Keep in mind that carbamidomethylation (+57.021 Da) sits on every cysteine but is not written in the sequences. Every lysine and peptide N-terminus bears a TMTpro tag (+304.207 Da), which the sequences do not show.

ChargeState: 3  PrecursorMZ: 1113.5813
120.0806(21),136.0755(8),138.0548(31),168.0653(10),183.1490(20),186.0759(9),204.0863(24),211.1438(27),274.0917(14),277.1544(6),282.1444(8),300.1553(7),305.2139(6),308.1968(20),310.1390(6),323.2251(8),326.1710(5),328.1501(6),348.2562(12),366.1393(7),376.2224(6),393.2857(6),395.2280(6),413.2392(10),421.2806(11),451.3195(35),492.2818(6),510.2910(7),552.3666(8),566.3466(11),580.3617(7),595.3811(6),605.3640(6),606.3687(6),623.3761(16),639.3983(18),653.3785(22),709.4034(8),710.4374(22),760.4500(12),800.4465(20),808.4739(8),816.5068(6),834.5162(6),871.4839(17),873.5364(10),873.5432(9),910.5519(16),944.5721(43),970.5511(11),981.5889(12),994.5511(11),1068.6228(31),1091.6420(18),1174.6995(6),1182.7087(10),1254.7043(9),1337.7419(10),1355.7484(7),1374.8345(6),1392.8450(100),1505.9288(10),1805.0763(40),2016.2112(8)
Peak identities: b7 at 944.5721, y1 at 451.3195, immonium F at 120.0806, b8 at 1091.6420, b5 at 760.4500, a1 at 348.2562, y5 at 994.5511, b10-H2O at 1337.7419, b6 at 873.5364, b9 at 1254.7043, y4 at 808.4739, immonium Y at 136.0755, y3 at 709.4034, b10 at 1355.7484, y2 at 580.3617, intact tag at 305.2139
Peptide: ALEAALAFYTMLSEAGACGLWVEEK
Estimated confidence: fairly high
Molecular formula: C139[13C]14H238N30[15N]4O44S2
Calculated mass: 3337.7224 Da
Error: -0.1 ppm
Protein's organism: Rattus norvegicus
Precursor neutral mass: 3337.722 Da

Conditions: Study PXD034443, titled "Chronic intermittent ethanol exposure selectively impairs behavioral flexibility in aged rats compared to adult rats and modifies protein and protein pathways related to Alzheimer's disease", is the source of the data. Taxon: Rattus norvegicus. The sample: material: hippocampus; time: aged (70 weeks old at start); tmt mix: ethanol gavage and water gavage rats; fraction: 21. Enzyme used for proteolysis: trypsin. The measurements were made on Q Exactive HF.